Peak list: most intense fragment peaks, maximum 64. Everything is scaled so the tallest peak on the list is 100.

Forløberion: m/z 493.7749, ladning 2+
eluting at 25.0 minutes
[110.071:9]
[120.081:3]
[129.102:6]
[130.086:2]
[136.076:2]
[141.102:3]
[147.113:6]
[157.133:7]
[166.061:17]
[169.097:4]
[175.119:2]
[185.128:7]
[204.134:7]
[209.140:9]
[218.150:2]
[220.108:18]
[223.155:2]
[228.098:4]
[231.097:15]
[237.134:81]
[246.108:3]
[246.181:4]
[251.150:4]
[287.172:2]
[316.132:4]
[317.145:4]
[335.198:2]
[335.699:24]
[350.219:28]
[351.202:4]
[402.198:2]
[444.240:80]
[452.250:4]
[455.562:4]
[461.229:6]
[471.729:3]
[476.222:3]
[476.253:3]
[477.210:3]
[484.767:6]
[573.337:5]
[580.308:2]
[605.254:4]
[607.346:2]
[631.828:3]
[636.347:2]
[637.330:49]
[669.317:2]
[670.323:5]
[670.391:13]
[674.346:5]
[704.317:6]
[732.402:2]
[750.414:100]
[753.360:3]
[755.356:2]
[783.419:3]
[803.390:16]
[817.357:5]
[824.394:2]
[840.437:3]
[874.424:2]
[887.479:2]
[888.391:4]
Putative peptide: VHIGQTFGK
Match probability: 99%
PTMs: none; Formula: C45H71N13O12; Monoisotopic mass: 985.5345 Da; Intensity explained: 65%; Bond coverage: 8 of 8; Measured neutral mass: 985.535 Da; Stretches of unproven order: none
Annotated peaks:
immonium H: 110.071
immonium F: 120.081
y1-H2O+: 129.102
y1-NH3+: 130.086
y1+: 147.113
y2+: 204.134
a2+: 209.140
internal-HI-CO: 223.155
b2+: 237.134
internal-HI: 251.150
b3+: 350.219
y3+: 351.202
y8++: 444.240
y4+: 452.250
parent-H2O++: 484.767
y5+: 580.308
b6+: 636.347
y6+: 637.330
y7-H2O+: 732.402
y7+: 750.414
b7+: 783.419
b8+: 840.437
y8+: 887.479

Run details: Recorded for this sample: run type: standard. MS/MS fragmentation: HCD. Source: synthetic peptides.